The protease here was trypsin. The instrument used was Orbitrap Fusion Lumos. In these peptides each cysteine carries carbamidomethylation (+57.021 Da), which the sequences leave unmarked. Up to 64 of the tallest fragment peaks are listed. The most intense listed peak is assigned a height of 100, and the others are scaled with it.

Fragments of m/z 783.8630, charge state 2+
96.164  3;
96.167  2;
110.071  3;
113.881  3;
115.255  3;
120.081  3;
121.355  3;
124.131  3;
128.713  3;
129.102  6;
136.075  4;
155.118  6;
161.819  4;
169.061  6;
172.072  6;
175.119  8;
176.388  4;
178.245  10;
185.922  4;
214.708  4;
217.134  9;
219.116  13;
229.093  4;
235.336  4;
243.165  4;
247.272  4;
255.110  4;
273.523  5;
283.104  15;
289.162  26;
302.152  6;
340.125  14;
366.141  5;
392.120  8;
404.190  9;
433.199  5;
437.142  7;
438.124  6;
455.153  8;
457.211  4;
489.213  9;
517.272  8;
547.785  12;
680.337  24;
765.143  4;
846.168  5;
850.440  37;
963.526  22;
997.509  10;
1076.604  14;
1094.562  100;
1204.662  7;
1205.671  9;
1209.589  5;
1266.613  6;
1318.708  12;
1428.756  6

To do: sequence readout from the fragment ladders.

At charge 2+, a precursor m/z of 783.8630 gives a neutral mass of 1565.711 Da.

For the y series, read from the C-terminus and start from water plus a proton (19.018):
y1 175.119: +156.101 = R
y? 289.162: +114.043 = maybe N, or G + G
y? 404.190: +115.028 = D
y? 517.272: +113.082 = L/I
y? 680.337: +163.065 = Y
y? 850.440: +170.103 = possibly A + V, or G + L/I
y? 997.509: +147.069 = F
y? 1094.562: +97.053 = P
y? 1209.589: +115.027 = D
y? 1266.613: +57.024 = G
Delta mass, final y ion to intact peptide (MH+): 300.11 = possibly H + Y, or N + W

Result: [gap 300.11]GDPF[gap 170.103]YLD[gap 114.043]R, incomplete where a mass is shown. L stands for leucine or isoleucine, which have the same mass.

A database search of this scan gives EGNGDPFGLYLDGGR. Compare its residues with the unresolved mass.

- EGN: calculated 300.107, observed 300.11
- GL: calculated 170.106, observed 170.103
- GG: calculated 114.043, observed 114.043
Its calculated mass is 1565.711 Da, and the precursor gives 1565.711.

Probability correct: 0.99
Peak assignments:
120.08: immonium F
136.08: immonium Y
169.06: b2-H2O
172.07: internal GN
175.12: y1
229.09: internal GNG
283.10: b3-H2O
289.16: y3
302.15: internal PFG
340.13: b4-H2O
404.19: y4
455.15: b5-H2O
517.27: y5
547.79: y10^2+
680.34: y6
850.44: y8
997.51: y9
1094.56: y10
1209.59: y11
1266.61: y12